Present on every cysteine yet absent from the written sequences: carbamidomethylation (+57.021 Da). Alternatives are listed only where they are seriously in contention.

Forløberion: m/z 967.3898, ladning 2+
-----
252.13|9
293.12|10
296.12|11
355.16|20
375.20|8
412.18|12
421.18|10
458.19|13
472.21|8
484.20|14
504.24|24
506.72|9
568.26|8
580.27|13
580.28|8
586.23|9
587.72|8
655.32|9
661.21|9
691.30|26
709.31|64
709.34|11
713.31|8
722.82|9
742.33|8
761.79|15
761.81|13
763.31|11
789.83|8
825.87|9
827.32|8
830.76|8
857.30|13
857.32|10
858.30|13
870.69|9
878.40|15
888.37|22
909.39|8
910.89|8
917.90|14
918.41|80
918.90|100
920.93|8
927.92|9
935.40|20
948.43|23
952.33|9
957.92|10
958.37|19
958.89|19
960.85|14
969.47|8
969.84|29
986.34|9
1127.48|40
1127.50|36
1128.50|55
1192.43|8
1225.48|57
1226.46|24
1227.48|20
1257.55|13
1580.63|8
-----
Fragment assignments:
- 375.20: y3 +AER
- 504.24: y4 +E
- 857.30: y7 +AS[Phospho]D
- 986.34: y8 +E
- 761.81: y14(2+)
- 355.16: b4
- 412.18: b5 +G
- 580.27: b7 +PA
- 709.31: b8 +E
- 948.43: b11 +PAA
- 888.37: y8-H3PO4
- 1127.50: y11-H3PO4
- 691.30: b8-H2O
- 918.41: p-H3PO4(2+)
- 858.30: y7 13C
Peptide call: GPAEGPAEPAAEAS[Phospho]DEAER
Confidence: 90%
Mods: phosphorylation on S14
Error: -4.5 ppm
Matched intensity: 33%
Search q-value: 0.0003
Protein match: Transmembrane protein 132A (TMEM132A, Q24JP5)
Position in protein: 516-534
Organism: Homo sapiens
Termini: one end was not made by the enzyme
Order not shown by the fragments: G1-E4, P6-A7, P9-A11, A13-D15, A17-R19

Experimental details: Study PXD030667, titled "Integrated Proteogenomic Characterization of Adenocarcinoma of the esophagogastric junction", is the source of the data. Biological source: Homo sapiens. The peptides come from proteins digested with trypsin. The spectra were recorded on autoflex.